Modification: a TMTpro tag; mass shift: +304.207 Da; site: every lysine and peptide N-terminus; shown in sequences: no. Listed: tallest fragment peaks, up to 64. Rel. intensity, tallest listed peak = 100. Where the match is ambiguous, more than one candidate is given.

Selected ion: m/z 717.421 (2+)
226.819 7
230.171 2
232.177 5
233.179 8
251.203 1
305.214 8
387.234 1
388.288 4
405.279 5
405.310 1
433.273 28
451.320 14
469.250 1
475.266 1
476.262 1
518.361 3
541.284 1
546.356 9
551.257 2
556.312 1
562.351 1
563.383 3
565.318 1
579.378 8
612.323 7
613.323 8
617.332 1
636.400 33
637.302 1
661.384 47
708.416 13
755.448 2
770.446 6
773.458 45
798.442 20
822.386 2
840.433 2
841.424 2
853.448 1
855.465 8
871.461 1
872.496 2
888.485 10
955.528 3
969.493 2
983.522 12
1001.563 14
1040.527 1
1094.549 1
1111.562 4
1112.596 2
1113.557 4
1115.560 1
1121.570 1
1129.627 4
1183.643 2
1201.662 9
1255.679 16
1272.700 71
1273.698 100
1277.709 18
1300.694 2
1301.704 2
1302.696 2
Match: QLDHGQK, very high
PTMs: only the fixed ones | Molecular formula: C50[13C]14H106N14[15N]4O18 | Matched intensity: 48% | Backbone bonds with an ion: 6 of 6 | Neutral mass: 1432.827 Da
Explained peaks: 305.214 is intact tag, 387.234 is y4++, 405.279 is a1, 433.273 is b1, 451.320 is y1, 518.361 is a2, 546.356 is b2, 562.351 is y2-NH3, 579.378 is y2, 636.400 is y3, 661.384 is b3, 708.416 is prec-H2O++, 755.448 is y4-H2O, 770.446 is a4, 773.458 is y4, 798.442 is b4, 855.465 is b5, 871.461 is y5-NH3, 888.485 is y5, 955.528 is a6, 983.522 is b6, 1001.563 is y6

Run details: Protease used: trypsin. Acquisition was done on Orbitrap Fusion Lumos.